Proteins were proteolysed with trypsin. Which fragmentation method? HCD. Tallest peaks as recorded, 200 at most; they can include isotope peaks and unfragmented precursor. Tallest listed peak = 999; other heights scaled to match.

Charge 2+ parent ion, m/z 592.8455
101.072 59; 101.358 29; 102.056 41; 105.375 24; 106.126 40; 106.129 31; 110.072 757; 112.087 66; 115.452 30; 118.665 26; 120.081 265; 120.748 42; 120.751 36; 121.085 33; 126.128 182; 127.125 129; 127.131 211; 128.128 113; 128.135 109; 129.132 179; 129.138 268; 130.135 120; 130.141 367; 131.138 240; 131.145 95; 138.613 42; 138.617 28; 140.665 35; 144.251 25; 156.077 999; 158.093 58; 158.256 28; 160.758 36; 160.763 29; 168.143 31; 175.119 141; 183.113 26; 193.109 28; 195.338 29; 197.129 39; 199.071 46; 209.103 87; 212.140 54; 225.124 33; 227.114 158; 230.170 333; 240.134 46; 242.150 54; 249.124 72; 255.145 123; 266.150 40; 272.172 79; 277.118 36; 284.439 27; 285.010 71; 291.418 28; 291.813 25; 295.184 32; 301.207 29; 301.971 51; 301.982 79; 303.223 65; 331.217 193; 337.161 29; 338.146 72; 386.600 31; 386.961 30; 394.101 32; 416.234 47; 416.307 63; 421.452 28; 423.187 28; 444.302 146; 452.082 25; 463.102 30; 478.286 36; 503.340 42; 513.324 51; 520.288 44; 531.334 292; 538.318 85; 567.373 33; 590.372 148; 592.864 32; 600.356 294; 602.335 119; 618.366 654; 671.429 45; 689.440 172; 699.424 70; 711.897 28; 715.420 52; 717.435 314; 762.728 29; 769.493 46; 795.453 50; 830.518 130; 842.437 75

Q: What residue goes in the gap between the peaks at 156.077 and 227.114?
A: The gap amounts to 71.037; the matching residue is alanine (A) at residue mass 71.037.

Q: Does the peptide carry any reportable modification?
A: Yes, a TMT 6/10/11-plex tag on the N-terminus.

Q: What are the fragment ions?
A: 156.08 y1 +H | 227.11 y2 +A | 331.22 b1 +[+229.1629]-T | 444.30 b2 +I | 531.33 b3 +S | 618.37 b4 +S | 717.44 b5 +V | 830.52 b6 +L | 209.10 y2-18 | 337.16 y3-18 | 338.15 y3-17 | 513.32 b3-18 | 600.36 b4-18 | 699.42 b5-18 | 303.22 a1 | 416.31 a2 | 503.34 a3 | 590.37 a4 | 689.44 a5 | 242.15 internal LQ | 101.07 immonium Q | 110.07 immonium H | 230.17 whole tag | 126.13 tag reporter | 127.13 tag reporter | 127.13 tag reporter | 128.13 tag reporter | 128.14 tag reporter | 129.13 tag reporter | 129.14 tag reporter | 130.14 tag reporter | 130.14 tag reporter | 131.14 tag reporter | 131.15 tag reporter

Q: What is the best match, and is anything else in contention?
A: [+229.1629]-TISSVLQAH
Reliability: secure

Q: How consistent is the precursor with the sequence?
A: Compared with the calculated m/z (592.8455), the error amounts to +0.1 ppm.